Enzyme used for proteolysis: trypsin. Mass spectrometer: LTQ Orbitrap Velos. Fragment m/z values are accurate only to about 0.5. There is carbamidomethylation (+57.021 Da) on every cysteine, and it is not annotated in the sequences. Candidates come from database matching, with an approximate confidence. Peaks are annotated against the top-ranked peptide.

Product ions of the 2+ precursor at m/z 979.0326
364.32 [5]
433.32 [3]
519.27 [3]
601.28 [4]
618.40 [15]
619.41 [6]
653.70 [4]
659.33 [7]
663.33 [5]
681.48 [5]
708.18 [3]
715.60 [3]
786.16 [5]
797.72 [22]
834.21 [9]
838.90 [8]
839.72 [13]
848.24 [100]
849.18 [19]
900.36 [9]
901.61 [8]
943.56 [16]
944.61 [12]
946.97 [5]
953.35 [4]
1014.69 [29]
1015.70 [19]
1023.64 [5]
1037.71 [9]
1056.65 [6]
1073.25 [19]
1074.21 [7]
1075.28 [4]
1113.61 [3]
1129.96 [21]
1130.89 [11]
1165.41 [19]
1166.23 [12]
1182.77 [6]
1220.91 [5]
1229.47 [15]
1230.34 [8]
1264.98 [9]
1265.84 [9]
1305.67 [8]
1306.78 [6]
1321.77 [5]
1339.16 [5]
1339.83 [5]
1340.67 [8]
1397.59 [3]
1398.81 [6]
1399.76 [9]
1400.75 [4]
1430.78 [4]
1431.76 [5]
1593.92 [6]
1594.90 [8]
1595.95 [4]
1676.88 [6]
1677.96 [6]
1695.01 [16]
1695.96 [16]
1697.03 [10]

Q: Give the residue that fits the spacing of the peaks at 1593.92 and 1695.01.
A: The observed gap, 101.09, agrees with the residue mass of threonine (T), 101.05.

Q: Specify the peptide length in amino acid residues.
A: It has 18 residues.

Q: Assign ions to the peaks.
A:
- b16++, 848.24
- b10, 1014.69
- b15++, 797.72
- b10 M+1, 1015.70
- b16, 1695.01
- b16 M+1, 1695.96
- y8, 943.56
- b6, 618.40
- b16-H2O, 1676.88
- b12, 1182.77
- b15, 1593.92
- b6 M+1, 619.41
- y9, 1056.65
- y12, 1339.83
- y12-H2O, 1321.77
- y3, 364.32
- b6-NH3, 601.28
- b14, 1430.78
- b7, 715.60
- b5, 519.27

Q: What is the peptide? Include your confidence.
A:
- GKPHVVPSVLPATFYTPF: 99%

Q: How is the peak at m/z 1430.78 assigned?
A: The peak at m/z 1430.78 is b14: the first 14 residues (GKPHVVPSVLPATF), charge 1+.

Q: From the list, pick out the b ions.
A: b5, b6, b7, b10, b12, b14, b15 and b16.